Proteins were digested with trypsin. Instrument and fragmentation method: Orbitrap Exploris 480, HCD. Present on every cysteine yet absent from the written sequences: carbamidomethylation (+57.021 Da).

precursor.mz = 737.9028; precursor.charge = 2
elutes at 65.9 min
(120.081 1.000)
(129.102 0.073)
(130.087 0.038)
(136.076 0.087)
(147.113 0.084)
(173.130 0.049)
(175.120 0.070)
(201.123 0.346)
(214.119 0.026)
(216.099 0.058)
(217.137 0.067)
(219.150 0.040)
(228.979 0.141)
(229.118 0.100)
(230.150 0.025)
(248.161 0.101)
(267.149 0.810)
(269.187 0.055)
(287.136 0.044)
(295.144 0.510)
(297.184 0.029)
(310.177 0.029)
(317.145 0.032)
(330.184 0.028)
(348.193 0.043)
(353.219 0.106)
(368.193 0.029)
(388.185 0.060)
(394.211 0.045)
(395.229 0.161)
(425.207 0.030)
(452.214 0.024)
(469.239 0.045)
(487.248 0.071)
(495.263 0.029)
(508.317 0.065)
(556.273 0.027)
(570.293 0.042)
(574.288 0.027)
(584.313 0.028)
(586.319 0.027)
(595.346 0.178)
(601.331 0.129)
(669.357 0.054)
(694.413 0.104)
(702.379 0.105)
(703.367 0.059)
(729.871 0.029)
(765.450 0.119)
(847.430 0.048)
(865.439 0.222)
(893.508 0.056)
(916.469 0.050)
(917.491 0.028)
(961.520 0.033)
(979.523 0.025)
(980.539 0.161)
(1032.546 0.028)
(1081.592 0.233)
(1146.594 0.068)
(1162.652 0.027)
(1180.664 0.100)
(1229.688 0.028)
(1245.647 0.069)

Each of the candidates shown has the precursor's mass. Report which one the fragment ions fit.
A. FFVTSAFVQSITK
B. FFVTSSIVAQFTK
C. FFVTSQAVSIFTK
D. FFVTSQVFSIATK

(C)

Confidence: secure
Fragment assignments:
imm(F)	120.081
y1-H2O+	129.102
y1-NH3+	130.087
y1+	147.113
VT-CO internal	173.130
VT internal	201.123
SQ internal	216.099
y2-H2O+	230.150
y2+	248.161
a2+	267.149
SQA internal	287.136
b2+	295.144
TSQ internal	317.145
FVT-H2O internal	330.184
FVT internal	348.193
TSQA internal	388.185
b3+	394.211
y3+	395.229
b4+	495.263
y4+	508.317
y5+	595.346
y6+	694.413
y7+	765.450
y8+	893.508
y9+	980.539
y10+	1081.592
y11-H2O+	1162.652
y11+	1180.664